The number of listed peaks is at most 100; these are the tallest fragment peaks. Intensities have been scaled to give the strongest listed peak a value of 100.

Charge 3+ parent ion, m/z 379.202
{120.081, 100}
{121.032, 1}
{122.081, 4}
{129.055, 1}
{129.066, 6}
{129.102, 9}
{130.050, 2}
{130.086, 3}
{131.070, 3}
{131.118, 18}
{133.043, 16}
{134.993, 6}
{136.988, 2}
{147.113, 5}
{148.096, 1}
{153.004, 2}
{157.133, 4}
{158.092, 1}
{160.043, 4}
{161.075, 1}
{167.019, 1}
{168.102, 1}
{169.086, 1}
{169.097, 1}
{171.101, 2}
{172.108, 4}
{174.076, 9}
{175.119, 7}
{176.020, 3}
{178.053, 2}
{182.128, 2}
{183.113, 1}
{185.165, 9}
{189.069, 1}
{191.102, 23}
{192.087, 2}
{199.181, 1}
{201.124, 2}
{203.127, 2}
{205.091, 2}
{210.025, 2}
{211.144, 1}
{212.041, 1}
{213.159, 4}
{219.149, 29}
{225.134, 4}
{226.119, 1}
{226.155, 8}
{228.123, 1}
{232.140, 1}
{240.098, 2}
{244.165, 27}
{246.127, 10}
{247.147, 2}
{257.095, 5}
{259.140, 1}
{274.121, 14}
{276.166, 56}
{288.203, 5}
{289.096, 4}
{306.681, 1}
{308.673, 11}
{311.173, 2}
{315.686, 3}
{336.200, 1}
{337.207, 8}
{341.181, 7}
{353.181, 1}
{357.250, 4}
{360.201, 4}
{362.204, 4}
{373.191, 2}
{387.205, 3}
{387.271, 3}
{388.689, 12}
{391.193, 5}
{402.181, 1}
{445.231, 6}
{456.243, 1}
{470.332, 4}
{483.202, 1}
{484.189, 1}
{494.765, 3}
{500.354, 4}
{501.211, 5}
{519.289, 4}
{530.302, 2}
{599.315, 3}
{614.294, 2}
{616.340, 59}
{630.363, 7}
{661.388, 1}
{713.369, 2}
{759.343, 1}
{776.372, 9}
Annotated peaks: 175.119 is y1 +R; 276.166 is y2 +T; 391.193 is y3 +D; 519.289 is y4 +K; 616.340 is y5 +P; 308.673 is y5++; 776.372 is y6 +C(+57.02); 388.689 is y6++; 445.231 is y7++ +L; 494.765 is y8++ +V; 247.147 is b2 +FV; 158.092 is y1-NH3; 259.140 is y2-NH3; 599.315 is y5-NH3; 759.343 is y6-NH3; 219.149 is a2; 185.165 is internal VL-CO; 213.159 is internal VL; 226.155 is internal PK; 246.127 is internal LC(+57.02)-CO; 274.121 is internal LC(+57.02); 341.181 is internal PKD; 373.191 is internal VLC(+57.02); 501.211 is internal C(+57.02)PKD; 120.081 is immonium F; 133.043 is immonium C(cam)
Candidates:
1. FVLC(+57.02)PKDTR	confident
Elemental formula: C50H82N14O14S | Monoisotopic mass: 1134.5856 Da | Intensity explained: 61% | Backbone bonds with an ion: 8 of 8 | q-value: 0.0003 | From protein: Ly6/PLAUR domain containing 11 (Lypd11, Q8CFJ5) | Location: 104-112 | Organism: Mus musculus | Neutral mass: 1134.584 Da

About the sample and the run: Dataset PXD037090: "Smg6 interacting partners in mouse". The sample was taken from Mus musculus. Sample details: material: testis lysate; treatment: immunoprecipitation with anti-SMG7. The peptides result from digestion with trypsin. Acquisition: HCD on LTQ Orbitrap Elite.